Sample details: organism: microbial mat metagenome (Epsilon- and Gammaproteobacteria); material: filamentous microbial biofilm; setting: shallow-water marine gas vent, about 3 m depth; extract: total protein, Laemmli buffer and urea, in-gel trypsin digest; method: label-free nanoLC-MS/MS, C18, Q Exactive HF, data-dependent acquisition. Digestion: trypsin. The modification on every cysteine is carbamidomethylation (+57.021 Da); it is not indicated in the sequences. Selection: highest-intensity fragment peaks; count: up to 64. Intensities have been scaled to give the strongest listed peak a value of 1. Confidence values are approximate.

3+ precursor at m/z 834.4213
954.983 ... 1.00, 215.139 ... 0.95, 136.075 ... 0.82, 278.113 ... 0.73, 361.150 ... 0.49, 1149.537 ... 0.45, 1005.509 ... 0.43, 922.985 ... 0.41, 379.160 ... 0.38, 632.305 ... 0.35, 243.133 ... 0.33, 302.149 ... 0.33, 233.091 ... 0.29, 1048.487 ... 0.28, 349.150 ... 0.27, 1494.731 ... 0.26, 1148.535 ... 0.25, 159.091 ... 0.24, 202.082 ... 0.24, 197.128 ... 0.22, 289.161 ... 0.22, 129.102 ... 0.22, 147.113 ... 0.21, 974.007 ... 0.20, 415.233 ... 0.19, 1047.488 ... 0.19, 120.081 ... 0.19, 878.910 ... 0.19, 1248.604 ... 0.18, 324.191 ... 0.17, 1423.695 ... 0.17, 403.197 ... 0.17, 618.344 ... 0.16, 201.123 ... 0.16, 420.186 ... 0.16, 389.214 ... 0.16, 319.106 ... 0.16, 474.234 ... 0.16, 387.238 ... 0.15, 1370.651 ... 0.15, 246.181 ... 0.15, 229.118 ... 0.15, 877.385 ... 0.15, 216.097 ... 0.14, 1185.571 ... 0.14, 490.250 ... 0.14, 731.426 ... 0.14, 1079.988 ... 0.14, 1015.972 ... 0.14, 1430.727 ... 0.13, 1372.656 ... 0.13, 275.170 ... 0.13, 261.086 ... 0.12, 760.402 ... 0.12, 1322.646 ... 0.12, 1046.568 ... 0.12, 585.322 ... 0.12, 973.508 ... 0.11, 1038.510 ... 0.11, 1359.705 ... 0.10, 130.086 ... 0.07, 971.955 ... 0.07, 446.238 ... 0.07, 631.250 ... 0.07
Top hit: YNTITPGFIATEM(ox)TDVLKDEVK
ID confidence: 99%
PTMs: oxidation on M13; Theoretical neutral mass: 2500.2407 Da; Error: +0.5 ppm; Backbone bonds with an ion: 13 of 21; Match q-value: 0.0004; Stretches of unproven order: Y1-N2, P6-I9, E12-M13, T14-V16, D19-E20
Marked peaks:
954.983 ... 1.00 y17(2+), 215.139 ... 0.95 ?, 136.075 ... 0.82 Imm-Y, 278.113 ... 0.73 b2, 361.150 ... 0.49 b3-18, 1149.537 ... 0.45 ?, 1005.509 ... 0.43 y18(2+), 922.985 ... 0.41 y17-64(2+), 379.160 ... 0.38 b3, 632.305 ... 0.35 ?, 243.133 ... 0.33 ?, 302.149 ... 0.33 int(PGF), 233.091 ... 0.29 ?, 1048.487 ... 0.28 ?, 349.150 ... 0.27 ?, 1494.731 ... 0.26 y13, 1148.535 ... 0.25 ?, 159.091 ... 0.24 ?, 202.082 ... 0.24 ?, 197.128 ... 0.22 ?, 289.161 ... 0.22 ?, 129.102 ... 0.22 y1-18, 147.113 ... 0.21 y1, 974.007 ... 0.20 y18-64(2+) 13C, 415.233 ... 0.19 int(PGFI), 1047.488 ... 0.19 ?, 120.081 ... 0.19 Imm-F, 878.910 ... 0.19 ?, 1248.604 ... 0.18 ?, 324.191 ... 0.17 ?, 1423.695 ... 0.17 y12, 403.197 ... 0.17 int(TPGF), 618.344 ... 0.16 y5, 201.123 ... 0.16 ?, 420.186 ... 0.16 ?, 389.214 ... 0.16 int(GFIA), 319.106 ... 0.16 ?, 474.234 ... 0.16 b4-18, 387.238 ... 0.15 ?, 1370.651 ... 0.15 ?, 246.181 ... 0.15 y2, 229.118 ... 0.15 ?, 877.385 ... 0.15 ?, 216.097 ... 0.14 ?, 1185.571 ... 0.14 ?, 490.250 ... 0.14 y4, 731.426 ... 0.14 y6, 1079.988 ... 0.14 ?, 1015.972 ... 0.14 ?, 1430.727 ... 0.13 y13-64, 1372.656 ... 0.13 ?, 275.170 ... 0.13 ?, 261.086 ... 0.12 b2-17, 760.402 ... 0.12 ?, 1322.646 ... 0.12 y11, 1046.568 ... 0.12 y9, 585.322 ... 0.12 ?, 973.508 ... 0.11 y18-64(2+), 1038.510 ... 0.11 ?, 1359.705 ... 0.10 y12-64, 130.086 ... 0.07 y1-17, 971.955 ... 0.07 ?, 446.238 ... 0.07 ?, 631.250 ... 0.07 ?